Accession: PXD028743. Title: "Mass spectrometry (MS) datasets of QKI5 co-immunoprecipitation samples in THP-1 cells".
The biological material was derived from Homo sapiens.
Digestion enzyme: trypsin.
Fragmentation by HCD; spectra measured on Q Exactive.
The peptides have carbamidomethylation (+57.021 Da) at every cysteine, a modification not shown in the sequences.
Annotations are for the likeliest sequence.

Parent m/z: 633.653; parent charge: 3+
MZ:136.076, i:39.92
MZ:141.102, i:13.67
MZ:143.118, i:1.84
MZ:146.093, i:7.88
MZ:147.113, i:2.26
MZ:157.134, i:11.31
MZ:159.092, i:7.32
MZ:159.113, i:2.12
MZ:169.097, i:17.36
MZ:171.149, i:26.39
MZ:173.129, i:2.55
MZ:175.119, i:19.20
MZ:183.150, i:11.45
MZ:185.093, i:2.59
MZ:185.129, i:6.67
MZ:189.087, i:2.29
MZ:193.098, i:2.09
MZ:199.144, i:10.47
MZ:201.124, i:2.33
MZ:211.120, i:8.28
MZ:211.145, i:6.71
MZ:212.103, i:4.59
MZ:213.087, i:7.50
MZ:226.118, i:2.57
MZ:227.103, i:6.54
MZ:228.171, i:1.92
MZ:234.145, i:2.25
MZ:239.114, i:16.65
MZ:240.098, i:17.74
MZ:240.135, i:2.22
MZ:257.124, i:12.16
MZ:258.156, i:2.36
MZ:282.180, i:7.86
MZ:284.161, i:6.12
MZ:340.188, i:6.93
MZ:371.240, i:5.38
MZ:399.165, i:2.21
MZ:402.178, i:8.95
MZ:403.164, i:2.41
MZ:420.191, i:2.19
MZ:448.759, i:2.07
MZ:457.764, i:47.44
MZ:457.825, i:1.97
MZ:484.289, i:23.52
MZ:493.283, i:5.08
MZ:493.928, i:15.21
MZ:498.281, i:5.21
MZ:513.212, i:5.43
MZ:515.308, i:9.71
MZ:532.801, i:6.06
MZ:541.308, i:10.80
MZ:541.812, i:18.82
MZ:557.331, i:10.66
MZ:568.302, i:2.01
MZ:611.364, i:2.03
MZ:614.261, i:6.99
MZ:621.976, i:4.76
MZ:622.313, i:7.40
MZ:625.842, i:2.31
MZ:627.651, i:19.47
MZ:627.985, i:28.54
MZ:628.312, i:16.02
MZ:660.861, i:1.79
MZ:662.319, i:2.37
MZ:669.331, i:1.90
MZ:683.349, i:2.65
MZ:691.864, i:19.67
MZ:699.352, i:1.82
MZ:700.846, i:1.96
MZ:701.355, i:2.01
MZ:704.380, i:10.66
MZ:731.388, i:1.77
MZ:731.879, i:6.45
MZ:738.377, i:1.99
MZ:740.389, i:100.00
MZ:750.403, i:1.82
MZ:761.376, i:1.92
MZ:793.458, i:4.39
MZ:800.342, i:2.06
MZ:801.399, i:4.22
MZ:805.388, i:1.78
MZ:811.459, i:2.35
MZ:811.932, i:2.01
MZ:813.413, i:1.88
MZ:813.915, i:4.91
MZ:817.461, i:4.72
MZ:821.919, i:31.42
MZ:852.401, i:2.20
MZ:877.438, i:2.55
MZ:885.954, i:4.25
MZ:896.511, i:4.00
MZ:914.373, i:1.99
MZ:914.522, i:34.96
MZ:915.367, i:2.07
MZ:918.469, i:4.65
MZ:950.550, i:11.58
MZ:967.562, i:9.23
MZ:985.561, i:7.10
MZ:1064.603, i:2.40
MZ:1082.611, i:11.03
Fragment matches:
| m/z | ion |
|---|---|
| 136.08 | immonium Y |
| 159.09 | immonium W |
| 175.12 | y1 |
| 183.15 | LP-CO internal |
| 185.09 | PS internal |
| 211.15 | LP internal |
| 212.10 | NP internal |
| 213.09 | PD internal |
| 227.10 | PE internal |
| 239.11 | b2-H2O |
| 240.10 | b2-NH3 |
| 257.12 | b2 |
| 258.16 | y4++ |
| 340.19 | PEI internal |
| 371.24 | y6++ |
| 399.17 | PDW internal |
| 402.18 | b3-H2O |
| 403.16 | b3-NH3 |
| 420.19 | b3 |
| 484.29 | y8++ |
| 493.93 | y12+++ |
| 498.28 | y4-NH3 |
| 513.21 | PDWN internal |
| 515.31 | y4 |
| 532.80 | y9-NH3++ |
| 541.31 | y9++ |
| 611.36 | y5-NH3 |
| 614.26 | b5-H2O |
| 625.84 | y10-NH3++ |
| 627.65 | prec-H2O+++ |
| 627.99 | prec-NH3+++ |
| 683.35 | y11-NH3++ |
| 691.86 | y11++ |
| 731.39 | y12-H2O++ |
| 731.88 | y12-NH3++ |
| 740.39 | y12++ |
| 800.34 | b6-H2O |
| 813.41 | y13-NH3++ |
| 821.92 | y13++ |
| 877.44 | y14-NH3++ |
| 885.95 | y14++ |
| 914.37 | b7-H2O |
| 915.37 | b7-NH3 |
| 950.55 | y8-NH3 |
| 967.56 | y8 |
Peptide matches:
* QQYPDWNPEILPSRR, near certain
Mods: none; Formula: C85H127N25O25; Calculated mass: 1897.9435 Da; Intensity explained: 58%; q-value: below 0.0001; Source protein: Zinc finger protein 638 (ZNF638, Q14966); Residues: 459-473; Protein's organism: Homo sapiens; Measured neutral mass: 1897.937 Da